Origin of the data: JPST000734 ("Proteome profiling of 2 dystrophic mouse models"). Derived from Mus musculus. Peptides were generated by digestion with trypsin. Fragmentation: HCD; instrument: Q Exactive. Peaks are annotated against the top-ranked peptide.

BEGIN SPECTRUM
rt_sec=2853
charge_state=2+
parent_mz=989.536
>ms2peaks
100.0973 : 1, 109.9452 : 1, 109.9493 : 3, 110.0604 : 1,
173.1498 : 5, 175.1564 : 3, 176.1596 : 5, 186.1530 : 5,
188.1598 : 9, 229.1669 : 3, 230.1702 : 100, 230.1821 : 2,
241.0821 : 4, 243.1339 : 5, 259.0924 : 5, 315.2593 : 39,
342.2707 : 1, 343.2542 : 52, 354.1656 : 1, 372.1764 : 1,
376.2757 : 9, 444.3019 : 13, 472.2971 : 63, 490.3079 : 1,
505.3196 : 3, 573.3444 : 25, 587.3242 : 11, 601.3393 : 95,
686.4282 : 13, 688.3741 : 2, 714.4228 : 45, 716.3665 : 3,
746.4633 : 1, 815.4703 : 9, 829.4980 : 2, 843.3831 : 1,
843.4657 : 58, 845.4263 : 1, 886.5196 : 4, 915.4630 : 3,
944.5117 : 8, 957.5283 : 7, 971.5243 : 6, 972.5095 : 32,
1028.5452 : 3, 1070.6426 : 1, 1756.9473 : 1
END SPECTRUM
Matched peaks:
mz,ion
230.1702,intact tag
315.2593,a1
343.2542,b1
376.2757,y1
444.3019,a2
472.2971,b2
505.3196,y2
587.3242,b3
688.3741,a4
716.3665,b4
746.4633,y4
829.4980,y5-64
886.5196,y6-64
915.4630,b6
957.5283,precursor-64(2+)
1028.5452,b7
1070.6426,y8-64
Sequence: (+229.16)-IEDEQALGM(+15.99)QLQ(+0.98)K(+229.16) 95%
Theoretical neutral mass: 1977.0494 Da | Neutral mass: 1977.057 Da | Stretches of unproven order: Q5-A6, G8-M9, Q10-L11